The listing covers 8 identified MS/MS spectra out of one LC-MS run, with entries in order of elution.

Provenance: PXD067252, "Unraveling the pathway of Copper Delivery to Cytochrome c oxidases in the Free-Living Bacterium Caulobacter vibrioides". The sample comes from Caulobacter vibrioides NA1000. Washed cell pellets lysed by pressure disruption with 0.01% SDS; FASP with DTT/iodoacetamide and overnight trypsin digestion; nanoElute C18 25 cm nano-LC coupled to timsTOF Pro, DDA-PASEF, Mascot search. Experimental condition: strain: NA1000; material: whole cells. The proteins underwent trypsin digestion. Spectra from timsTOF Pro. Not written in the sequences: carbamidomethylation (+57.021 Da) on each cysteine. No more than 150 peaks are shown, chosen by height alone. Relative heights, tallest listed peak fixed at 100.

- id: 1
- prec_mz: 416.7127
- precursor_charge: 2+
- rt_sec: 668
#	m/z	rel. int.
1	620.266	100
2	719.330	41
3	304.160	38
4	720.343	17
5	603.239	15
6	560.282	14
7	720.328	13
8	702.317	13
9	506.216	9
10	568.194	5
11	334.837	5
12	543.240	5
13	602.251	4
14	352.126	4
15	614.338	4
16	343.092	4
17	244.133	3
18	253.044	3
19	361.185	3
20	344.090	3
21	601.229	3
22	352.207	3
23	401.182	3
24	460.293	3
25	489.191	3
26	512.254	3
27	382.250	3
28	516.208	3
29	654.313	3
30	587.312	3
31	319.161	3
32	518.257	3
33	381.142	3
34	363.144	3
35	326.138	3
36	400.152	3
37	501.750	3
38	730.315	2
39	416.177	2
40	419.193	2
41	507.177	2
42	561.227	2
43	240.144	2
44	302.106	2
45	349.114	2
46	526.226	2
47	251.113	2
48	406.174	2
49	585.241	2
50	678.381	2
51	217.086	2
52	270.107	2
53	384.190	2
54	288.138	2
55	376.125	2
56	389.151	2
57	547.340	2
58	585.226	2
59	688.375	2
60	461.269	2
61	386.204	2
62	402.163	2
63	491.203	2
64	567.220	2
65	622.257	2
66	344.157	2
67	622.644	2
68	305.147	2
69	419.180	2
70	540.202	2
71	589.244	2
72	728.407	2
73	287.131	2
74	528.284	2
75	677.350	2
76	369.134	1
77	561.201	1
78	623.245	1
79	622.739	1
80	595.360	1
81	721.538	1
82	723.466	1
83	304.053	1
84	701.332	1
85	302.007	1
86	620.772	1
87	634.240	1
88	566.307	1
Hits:
* IVNSDER [0.99]
Molecular formula: C33H57N11O14
Precursor error: +2.6 ppm
From protein: Membrane alanine aminopeptidase (CCNA_01202, A0A0H3C5Y0)
Measured neutral mass: 831.411 Da
Order taken from the database: E6-R7
Assignments: y2-NH3 at 287.13 | y2 at 304.16 | y3-H2O at 401.18 | y3-NH3 at 402.16 | internal VNSD at 416.18 | y3 at 419.19 | y4-NH3 at 489.19 | y4 at 506.22 | y5-H2O at 602.25 | y5-NH3 at 603.24 | y5 at 620.27 | y6-H2O at 701.33 | y6-NH3 at 702.32 | y6 at 719.33 | y6 M+1 at 720.33

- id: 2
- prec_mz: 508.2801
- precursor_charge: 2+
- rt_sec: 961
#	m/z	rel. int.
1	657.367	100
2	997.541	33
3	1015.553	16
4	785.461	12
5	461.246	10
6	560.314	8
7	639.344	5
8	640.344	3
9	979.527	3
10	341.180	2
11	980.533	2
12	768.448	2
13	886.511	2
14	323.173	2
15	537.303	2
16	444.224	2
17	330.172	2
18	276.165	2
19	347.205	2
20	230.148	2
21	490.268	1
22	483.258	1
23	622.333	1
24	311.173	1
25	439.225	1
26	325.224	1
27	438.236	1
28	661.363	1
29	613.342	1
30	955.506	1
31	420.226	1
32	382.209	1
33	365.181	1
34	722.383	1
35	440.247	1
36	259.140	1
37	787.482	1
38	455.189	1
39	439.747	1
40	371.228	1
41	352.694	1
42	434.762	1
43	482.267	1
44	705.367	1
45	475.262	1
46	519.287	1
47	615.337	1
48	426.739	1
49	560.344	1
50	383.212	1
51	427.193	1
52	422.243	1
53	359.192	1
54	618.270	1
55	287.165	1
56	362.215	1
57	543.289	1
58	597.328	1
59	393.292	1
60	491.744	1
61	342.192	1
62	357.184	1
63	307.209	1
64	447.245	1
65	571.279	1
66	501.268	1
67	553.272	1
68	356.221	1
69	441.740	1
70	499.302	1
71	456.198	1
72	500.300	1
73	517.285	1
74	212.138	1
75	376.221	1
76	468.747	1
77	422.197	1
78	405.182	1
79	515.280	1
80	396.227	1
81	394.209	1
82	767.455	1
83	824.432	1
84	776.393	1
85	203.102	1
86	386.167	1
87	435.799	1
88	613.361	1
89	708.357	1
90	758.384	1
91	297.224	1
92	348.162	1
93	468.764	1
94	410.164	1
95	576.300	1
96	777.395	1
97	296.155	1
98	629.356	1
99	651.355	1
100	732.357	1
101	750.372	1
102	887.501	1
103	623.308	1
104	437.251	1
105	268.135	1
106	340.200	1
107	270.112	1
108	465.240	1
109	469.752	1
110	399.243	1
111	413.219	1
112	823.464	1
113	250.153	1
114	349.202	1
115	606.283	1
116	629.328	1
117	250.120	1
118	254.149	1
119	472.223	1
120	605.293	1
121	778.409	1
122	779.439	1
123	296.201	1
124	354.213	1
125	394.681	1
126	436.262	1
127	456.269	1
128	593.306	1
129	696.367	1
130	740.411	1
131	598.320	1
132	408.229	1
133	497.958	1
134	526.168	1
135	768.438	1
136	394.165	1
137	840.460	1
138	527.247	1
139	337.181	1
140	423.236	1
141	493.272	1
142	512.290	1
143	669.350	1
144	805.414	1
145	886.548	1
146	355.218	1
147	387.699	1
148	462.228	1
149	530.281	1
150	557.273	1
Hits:
* ETKPVNATR [0.99]
Molecular formula: C42H74N14O15
Precursor error: -0.2 ppm
From protein: Transketolase (CCNA_03735, A0A0H3CFS6)
Measured neutral mass: 1014.546 Da
Order taken from the database: T8-R9
Assignments: a2 at 203.10 | internal TK-H2O at 212.14 | internal TK at 230.15 | y2-NH3 at 259.14 | y2 at 276.17 | internal PVN at 311.17 | internal KPV at 325.22 | b3-H2O at 341.18 | y3 at 347.21 | b3 at 359.19 | internal PVNA at 382.21 | b4-H2O at 438.24 | y4-NH3 at 444.22 | y4 at 461.25 | internal PVNAT at 483.26 | b5-H2O at 537.30 | y5-NH3 at 543.29 | y5 at 560.31 | y6 at 657.37 | b6 at 669.35 | b7-H2O at 722.38 | y7-H2O at 767.46 | y7-NH3 at 768.44 | y7 at 785.46 | y8 at 886.51 | precursor at 1015.55

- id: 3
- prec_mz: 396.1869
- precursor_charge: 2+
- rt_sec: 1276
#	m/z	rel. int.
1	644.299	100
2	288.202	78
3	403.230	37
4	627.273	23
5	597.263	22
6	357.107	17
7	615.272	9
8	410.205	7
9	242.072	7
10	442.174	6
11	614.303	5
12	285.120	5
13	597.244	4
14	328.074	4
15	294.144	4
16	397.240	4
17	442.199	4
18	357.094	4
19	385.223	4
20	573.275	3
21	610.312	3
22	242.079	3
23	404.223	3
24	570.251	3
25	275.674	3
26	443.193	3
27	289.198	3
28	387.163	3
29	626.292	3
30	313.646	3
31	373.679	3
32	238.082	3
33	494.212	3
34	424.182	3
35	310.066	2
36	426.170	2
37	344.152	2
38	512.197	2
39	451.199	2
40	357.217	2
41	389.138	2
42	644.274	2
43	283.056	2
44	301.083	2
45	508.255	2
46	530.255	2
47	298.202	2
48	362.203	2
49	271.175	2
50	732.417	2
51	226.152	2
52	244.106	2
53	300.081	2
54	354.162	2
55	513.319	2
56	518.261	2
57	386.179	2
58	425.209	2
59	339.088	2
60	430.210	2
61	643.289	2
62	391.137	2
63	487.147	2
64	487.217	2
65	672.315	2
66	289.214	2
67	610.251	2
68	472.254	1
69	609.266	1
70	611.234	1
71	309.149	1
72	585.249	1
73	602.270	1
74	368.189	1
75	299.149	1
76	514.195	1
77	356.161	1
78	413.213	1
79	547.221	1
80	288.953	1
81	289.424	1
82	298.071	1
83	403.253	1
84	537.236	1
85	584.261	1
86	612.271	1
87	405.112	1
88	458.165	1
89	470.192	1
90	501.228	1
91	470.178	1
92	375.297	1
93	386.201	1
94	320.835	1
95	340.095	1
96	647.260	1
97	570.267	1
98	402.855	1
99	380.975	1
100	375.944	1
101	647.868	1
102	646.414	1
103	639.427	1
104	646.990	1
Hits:
* FGS[Dehydrated]DDLR [0.85]
Molecular formula: C34H50N10O12
Precursor error: -2.2 ppm
From protein: Acyl-CoA dehydrogenase, short-chain specific (CCNA_01412, A0A0H3C6G8)
Measured neutral mass: 790.359 Da
Order taken from the database: L6-R7
Assignments: internal GS[Dehydrated]D at 242.08 | y2-NH3 at 271.18 | y2 at 288.20 | y5^2 at 294.14 | internal S[Dehydrated]DD at 300.08 | y6-H2O^2 at 313.65 | y3-H2O at 385.22 | y3-NH3 at 386.20 | b4 at 389.14 | y3 at 403.23 | y4-NH3 at 501.23 | y4 at 518.26 | y5-NH3 at 570.25 | y6-H2O at 626.29 | y6-NH3 at 627.27 | y6 at 644.30

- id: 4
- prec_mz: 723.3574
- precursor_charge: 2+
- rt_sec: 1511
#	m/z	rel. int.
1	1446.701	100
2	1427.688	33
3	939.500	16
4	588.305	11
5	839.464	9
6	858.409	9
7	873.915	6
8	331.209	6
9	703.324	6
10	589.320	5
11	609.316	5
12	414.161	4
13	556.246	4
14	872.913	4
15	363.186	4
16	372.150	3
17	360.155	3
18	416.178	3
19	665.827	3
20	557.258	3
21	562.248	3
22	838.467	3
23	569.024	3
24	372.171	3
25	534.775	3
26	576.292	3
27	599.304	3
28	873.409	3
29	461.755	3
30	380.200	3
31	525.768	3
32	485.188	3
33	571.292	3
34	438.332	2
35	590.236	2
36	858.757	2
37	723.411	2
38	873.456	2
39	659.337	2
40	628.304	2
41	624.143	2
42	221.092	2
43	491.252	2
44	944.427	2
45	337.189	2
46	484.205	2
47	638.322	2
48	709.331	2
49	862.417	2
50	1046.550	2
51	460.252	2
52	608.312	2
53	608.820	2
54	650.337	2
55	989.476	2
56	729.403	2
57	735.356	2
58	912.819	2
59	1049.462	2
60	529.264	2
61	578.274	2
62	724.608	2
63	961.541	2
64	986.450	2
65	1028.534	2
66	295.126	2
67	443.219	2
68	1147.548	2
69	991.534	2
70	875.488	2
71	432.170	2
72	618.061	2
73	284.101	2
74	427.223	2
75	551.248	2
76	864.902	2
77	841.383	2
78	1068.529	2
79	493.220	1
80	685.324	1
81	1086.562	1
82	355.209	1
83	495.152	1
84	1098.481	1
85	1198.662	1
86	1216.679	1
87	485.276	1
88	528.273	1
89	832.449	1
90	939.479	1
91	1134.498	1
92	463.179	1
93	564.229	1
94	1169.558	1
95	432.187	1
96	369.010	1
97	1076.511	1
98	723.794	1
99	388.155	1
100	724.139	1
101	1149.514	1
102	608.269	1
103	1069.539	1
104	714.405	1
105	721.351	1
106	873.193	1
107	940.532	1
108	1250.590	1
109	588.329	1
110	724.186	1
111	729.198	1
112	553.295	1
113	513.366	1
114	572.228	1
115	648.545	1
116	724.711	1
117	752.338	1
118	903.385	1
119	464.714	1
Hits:
* Q[Deamidated]TFETLHGAEGVR [0.90]
Molecular formula: C62H96N18O22
Precursor error: +3.9 ppm
From protein: Methylglutaconyl-CoA hydratase (CCNA_02251, A0A0H3CA75)
Measured neutral mass: 1444.700 Da
Order taken from the database: Q1-T2, G8-A9, G11-R13
Assignments: y3 at 331.21 | b3-H2O at 360.16 | y7^2 at 363.19 | y4-NH3 at 443.22 | y4 at 460.25 | internal FETL at 491.25 | y10-H2O^2 at 525.77 | y10^2 at 534.78 | y6-NH3 at 571.29 | y6 at 588.31 | b5-H2O at 590.24 | y11-H2O^2 at 599.30 | y11^2 at 608.31 | b6-H2O at 703.32 | b6 at 721.35 | y8 at 838.47 | b7-NH3 at 841.38 | b7 at 858.41 | y9 at 939.50 | b9 at 986.45 | y10 at 1068.53 | y10 M+1 at 1069.54 | b10-NH3 at 1098.48

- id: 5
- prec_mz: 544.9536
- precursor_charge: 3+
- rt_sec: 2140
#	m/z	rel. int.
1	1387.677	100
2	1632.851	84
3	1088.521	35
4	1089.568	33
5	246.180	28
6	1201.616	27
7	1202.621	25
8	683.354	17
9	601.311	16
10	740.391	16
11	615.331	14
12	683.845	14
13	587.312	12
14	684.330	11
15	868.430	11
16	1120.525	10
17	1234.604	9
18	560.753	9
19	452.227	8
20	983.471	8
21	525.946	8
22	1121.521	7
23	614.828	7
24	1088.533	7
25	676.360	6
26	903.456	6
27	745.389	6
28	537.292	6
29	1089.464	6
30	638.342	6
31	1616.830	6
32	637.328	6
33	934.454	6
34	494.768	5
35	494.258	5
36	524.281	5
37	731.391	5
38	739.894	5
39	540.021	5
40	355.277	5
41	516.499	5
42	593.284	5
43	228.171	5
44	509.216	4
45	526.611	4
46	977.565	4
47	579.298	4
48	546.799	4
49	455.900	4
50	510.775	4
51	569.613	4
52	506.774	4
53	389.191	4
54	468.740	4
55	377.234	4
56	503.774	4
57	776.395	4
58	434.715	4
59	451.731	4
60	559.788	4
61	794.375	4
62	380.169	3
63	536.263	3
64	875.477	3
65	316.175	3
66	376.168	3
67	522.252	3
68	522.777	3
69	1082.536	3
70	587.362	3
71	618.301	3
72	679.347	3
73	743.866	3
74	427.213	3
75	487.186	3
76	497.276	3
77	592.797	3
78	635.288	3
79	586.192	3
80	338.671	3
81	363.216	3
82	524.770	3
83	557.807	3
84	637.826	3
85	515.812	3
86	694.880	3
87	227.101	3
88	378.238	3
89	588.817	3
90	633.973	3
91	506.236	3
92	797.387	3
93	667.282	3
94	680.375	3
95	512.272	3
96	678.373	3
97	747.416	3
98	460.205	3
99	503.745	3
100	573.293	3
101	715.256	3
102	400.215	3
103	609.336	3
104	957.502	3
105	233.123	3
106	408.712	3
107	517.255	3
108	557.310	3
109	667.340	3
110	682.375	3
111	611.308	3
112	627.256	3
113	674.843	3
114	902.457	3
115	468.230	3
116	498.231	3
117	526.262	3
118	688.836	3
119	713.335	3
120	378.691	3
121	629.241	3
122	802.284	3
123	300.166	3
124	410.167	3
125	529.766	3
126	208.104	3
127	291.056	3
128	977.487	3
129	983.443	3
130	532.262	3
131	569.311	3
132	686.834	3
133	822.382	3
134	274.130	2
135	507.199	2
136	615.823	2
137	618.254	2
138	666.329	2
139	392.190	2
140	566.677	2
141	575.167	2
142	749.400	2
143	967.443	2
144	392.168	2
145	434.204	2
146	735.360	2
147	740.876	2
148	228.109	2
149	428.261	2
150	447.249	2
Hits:
* GPLHDRPEWLADVK [0.99]
Molecular formula: C74H113N21O21
Precursor error: -1.8 ppm
From protein: Host cell attachment protein (CCNA_02604, A0A0H3CAZ2)
Measured neutral mass: 1631.839 Da
Order taken from the database: P7-E8, A11-D12
Assignments: y2-H2O at 228.17 | y2 at 246.18 | b7-NH3^2 at 378.69 | b8^2 at 451.73 | y11^3 at 455.90 | internal DRPE at 498.23 | y13^3 at 525.95 | b9-NH3^2 at 536.26 | y9^2 at 557.31 | y9^2 M+1 at 557.81 | b10-NH3^2 at 592.80 | b10^2 at 601.31 | y10^2 at 614.83 | y11-NH3^2 at 674.84 | b6 at 676.36 | y11^2 at 683.35 | y12-NH3^2 at 731.39 | b13-NH3^2 at 735.36 | y12^2 at 739.89 | b13^2 at 743.87 | b8 at 902.46 | y8 at 957.50 | b9 at 1088.53 | b10 at 1201.62 | b10 M+1 at 1202.62 | b12 at 1387.68 | precursor at 1632.85

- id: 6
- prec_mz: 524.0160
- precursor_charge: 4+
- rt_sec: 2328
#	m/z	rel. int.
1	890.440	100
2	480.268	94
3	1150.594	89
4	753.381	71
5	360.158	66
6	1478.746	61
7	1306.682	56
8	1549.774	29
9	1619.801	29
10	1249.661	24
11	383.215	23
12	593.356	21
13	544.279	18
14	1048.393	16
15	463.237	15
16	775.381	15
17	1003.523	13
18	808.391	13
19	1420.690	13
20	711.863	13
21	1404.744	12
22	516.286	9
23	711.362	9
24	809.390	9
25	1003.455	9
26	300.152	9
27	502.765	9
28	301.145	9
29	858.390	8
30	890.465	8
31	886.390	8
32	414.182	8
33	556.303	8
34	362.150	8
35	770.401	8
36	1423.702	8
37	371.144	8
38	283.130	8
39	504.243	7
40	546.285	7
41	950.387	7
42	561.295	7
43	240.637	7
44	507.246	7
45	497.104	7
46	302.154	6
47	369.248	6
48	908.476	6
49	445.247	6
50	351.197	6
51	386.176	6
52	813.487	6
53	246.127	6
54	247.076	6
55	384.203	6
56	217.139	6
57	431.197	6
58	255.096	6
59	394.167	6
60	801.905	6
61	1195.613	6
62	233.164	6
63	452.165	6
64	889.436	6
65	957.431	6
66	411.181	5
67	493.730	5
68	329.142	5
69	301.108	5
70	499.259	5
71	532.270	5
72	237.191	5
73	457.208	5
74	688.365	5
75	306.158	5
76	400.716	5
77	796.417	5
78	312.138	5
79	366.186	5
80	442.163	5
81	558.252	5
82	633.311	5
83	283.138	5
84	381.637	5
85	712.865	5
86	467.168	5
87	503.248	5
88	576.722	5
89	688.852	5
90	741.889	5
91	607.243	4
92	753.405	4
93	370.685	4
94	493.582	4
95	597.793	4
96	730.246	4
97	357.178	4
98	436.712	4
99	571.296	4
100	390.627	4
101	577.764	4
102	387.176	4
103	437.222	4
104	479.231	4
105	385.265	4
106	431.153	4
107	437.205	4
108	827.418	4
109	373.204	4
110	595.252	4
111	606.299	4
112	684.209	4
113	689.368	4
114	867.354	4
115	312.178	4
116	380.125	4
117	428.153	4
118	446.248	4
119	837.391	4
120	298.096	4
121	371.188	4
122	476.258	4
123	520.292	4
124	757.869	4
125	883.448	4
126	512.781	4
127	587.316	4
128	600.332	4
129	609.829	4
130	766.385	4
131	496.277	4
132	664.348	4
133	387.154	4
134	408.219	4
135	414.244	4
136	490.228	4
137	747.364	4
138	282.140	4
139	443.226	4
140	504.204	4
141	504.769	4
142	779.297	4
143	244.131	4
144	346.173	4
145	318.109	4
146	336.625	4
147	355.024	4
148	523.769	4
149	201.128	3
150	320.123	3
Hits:
* LMDLAAGN[Deamidated]GVFLHCLPAHR [0.98]
Molecular formula: C92H145N27O25S2
Precursor error: +0.1 ppm
From protein: Ornithine carbamoyltransferase (argF, Q9A653)
Measured neutral mass: 2092.035 Da
Order taken from the database: L1-D3, L4-A5, H18-R19
Assignments: a2 at 217.14 | y4^2 at 240.64 | internal MD at 247.08 | internal HC at 298.10 | internal DLA at 300.15 | internal PAH at 306.16 | y2 at 312.18 | b3 at 360.16 | y3-NH3 at 366.19 | y3 at 383.22 | y9^3 at 384.20 | internal LHC at 411.18 | internal MDLA at 431.20 | y4-NH3 at 463.24 | y4 at 480.27 | y13^3 at 493.58 | a5 at 516.29 | b5 at 544.28 | internal FLHC at 558.25 | y5 at 593.36 | y12^2 at 711.36 | y12^2 M+1 at 711.86 | y6 at 753.38 | y14^2 at 775.38 | y7 at 890.44 | y8 at 1003.52 | y9 at 1150.59 | y10 at 1249.66 | y11 at 1306.68 | y14 at 1549.77

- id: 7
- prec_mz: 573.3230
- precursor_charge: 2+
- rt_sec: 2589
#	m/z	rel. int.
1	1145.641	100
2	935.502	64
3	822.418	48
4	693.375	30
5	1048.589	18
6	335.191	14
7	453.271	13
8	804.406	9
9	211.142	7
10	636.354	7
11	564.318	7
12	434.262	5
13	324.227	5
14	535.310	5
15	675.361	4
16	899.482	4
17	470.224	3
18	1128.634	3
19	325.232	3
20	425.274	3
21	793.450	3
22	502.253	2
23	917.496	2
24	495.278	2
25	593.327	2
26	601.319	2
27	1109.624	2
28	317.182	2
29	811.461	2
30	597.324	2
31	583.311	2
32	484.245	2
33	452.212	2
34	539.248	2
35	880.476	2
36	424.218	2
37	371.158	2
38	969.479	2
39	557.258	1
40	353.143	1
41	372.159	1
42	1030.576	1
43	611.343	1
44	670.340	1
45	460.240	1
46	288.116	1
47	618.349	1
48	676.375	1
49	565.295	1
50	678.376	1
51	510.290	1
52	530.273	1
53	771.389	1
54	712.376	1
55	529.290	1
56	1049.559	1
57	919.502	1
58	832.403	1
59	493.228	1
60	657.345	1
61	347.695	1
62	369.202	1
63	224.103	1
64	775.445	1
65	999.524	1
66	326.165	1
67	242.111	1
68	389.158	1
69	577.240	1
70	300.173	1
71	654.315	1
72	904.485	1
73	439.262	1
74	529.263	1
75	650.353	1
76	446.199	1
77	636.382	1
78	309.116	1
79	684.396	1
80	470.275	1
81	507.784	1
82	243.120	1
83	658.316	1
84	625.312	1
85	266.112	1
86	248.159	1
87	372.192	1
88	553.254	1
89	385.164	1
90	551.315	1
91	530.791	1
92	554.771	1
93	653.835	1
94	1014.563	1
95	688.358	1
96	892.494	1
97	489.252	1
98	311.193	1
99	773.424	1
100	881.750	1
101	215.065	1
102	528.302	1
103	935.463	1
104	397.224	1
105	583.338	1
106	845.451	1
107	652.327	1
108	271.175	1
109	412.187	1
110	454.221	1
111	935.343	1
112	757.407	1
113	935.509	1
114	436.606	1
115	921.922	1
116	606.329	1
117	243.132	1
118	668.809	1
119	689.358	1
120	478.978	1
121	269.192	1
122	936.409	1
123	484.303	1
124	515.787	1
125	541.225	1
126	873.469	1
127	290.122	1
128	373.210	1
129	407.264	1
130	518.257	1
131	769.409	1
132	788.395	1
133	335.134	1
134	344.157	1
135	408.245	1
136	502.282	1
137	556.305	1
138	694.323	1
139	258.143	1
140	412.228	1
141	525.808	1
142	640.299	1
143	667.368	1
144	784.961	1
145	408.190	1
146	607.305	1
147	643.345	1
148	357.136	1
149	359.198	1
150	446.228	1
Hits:
* PLIEGTTVSTK [0.99]
Molecular formula: C50H88N12O18
Precursor error: -2.2 ppm
From protein: ATP-dependent protease ATPase subunit HslU (hslU, B8GW06)
Measured neutral mass: 1144.631 Da
Order taken from the database: none
Assignments: b2 at 211.14 | internal IE at 243.13 | y2 at 248.16 | internal EGT at 288.12 | y3-H2O at 317.18 | b3 at 324.23 | y3 at 335.19 | a4 at 425.27 | y4 at 434.26 | b4 at 453.27 | b5 at 510.29 | y10-H2O^2 at 515.79 | y5 at 535.31 | precursor-H2O^2 at 564.32 | b6-H2O at 593.33 | b6 at 611.34 | y6-H2O at 618.35 | y6 at 636.35 | y7-H2O at 675.36 | a7 at 684.40 | y7 at 693.38 | b7 at 712.38 | b8-H2O at 793.45 | y8-H2O at 804.41 | b8 at 811.46 | y8 at 822.42 | b9-H2O at 880.48 | y9-H2O at 917.50 | y9 at 935.50 | b10 at 999.52 | y10-H2O at 1030.58 | y10 at 1048.59 | precursor at 1145.64

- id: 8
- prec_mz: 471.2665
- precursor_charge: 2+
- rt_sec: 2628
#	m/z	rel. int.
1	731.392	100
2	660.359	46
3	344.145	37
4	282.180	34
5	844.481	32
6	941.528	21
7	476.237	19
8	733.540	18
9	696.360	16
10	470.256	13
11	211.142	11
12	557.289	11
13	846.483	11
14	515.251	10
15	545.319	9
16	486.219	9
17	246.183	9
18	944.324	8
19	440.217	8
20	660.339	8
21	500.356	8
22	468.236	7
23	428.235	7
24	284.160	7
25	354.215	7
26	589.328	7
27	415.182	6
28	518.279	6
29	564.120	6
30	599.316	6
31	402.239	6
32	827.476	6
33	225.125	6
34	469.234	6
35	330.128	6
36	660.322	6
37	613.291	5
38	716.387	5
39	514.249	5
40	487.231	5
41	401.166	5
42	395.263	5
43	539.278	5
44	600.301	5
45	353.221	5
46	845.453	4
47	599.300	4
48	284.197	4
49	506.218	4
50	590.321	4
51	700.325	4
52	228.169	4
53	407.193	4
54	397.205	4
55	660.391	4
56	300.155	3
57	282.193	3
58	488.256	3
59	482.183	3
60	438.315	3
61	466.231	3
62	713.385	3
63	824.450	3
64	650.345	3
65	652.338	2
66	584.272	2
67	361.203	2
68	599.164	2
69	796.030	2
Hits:
* PLAALDDVK [0.99]
Molecular formula: C42H72N10O14
Precursor error: -4.8 ppm
From protein: Ribose-5-phosphate isomerase A (rpiA, B8GYT0)
Measured neutral mass: 940.518 Da
Order taken from the database: V8-K9
Assignments: b2 at 211.14 | y2 at 246.18 | b3 at 282.18 | internal ALD at 300.16 | internal DDV at 330.13 | internal LDD at 344.15 | b4 at 353.22 | y3 at 361.20 | internal ALDD at 415.18 | y4 at 476.24 | y5 at 589.33 | y6 at 660.36 | b7 at 696.36 | y7-H2O at 713.39 | y7 at 731.39 | y8 at 844.48 | precursor at 941.53